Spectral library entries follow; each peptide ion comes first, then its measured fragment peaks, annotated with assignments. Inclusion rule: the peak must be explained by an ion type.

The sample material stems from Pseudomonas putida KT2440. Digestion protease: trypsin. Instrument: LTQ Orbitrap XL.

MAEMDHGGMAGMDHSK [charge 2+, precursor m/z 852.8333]
1334.473 | 526 b13
1242.486 | 74 y12
1127.479 | 513 y11
990.406 | 832 y10
933.396 | 176 y9
843.828 | 1000 precursor-H2O(2+)
779.790 | 454 b15(2+)
736.268 | 168 b14(2+)
715.250 | 304 b6
687.267 | 425 y13(2+)
674.291 | 77 y6
578.194 | 79 b5
564.244 | 474 y11(2+)
371.205 | 804 y3
332.128 | 529 b3
234.145 | 377 y2
225.098 | 92 internal HS
203.086 | 350 b2
Probability: 99%